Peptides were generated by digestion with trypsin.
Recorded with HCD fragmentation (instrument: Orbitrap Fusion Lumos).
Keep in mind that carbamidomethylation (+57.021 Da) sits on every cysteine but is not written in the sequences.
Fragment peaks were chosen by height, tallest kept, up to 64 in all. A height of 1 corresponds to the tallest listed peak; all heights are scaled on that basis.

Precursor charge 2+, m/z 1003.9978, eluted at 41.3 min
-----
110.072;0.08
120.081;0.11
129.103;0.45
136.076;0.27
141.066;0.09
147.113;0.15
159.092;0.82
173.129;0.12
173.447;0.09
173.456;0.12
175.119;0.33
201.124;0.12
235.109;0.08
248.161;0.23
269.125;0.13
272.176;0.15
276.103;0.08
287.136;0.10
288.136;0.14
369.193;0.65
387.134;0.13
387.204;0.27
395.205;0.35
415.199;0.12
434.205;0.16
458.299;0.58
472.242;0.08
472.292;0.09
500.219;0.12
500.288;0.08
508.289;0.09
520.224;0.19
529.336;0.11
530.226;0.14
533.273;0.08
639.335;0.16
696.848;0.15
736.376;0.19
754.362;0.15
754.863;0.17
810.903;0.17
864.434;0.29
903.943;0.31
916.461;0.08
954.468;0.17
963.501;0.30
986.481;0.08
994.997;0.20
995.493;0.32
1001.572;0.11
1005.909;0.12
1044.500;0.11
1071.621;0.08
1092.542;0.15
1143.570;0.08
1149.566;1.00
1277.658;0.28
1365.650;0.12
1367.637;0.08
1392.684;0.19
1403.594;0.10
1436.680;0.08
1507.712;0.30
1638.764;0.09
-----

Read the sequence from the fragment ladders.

Precursor m/z 1003.9978, charge 2+, neutral mass 2005.981 Da.

Beginning at water plus a proton (19.018), read the y ions from the C-terminus:
y1 175.119: +156.101 = R
y3 395.205: +220.086 = possibly G + Y (order not shown)
y4 508.289: +113.084 = L/I
y6 736.376: +228.087 = possibly M + P, or N + N (order not shown)
y7 864.434: +128.058 = Q
y8 963.501: +99.067 = V
y9 1092.542: +129.041 = E
y10 1149.566: +57.024 = G
y11 1277.658: +128.092 = K
y12 1392.684: +115.026 = D
y13 1507.712: +115.028 = D
Difference between MH+ and the last y ion: 499.28 = a gap of unknown composition

Here is the b series, read from the N-terminus and starting from a proton (1.007):
b2 201.124: +200.117 = possibly L/I + S, or T + V (order not shown)
b3 387.204: +186.080 = W
b4 500.288: +113.084 = L/I
b? 1044.500: +544.212 = a gap of unknown composition
b? 1143.570: +99.070 = V

The steps fix [200.117]WLDDKGEVQ[228.087]L[220.086]R, where a mass stands for residues that they leave open. L = Leu or Ile.

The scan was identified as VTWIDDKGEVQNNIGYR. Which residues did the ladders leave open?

Gap 200.117 -> VT (200.116)
Gap 228.087 -> NN (228.086)
Gap 220.086 -> GY (220.085)
Calculated mass 2005.986 Da; observed 2005.981 Da.

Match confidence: 0.99
What each peak is: 175.119 -> y1, 395.205 -> y3, 508.289 -> y4, 736.376 -> y6, 864.434 -> y7, 963.501 -> y8, 1092.542 -> y9, 1149.566 -> y10, 1277.658 -> y11, 639.335 -> y11++, 1392.684 -> y12, 696.848 -> y12++, 1507.712 -> y13, 754.362 -> y13++, 810.903 -> y14++, 903.943 -> y15++, 954.468 -> y16++, 201.124 -> b2, 387.204 -> b3, 500.288 -> b4, 1044.500 -> b9, 1143.570 -> b10, 369.193 -> b3-H2O, 173.129 -> a2, 472.292 -> a4, 994.997 -> parent-H2O++, 995.493 -> parent-NH3++, 288.136 -> TW internal, 415.199 -> WID internal, 472.242 -> IDDK internal, 530.226 -> WIDD internal, 136.076 -> Imm-Y, 159.092 -> Imm-W, 754.863 -> y13++ isotope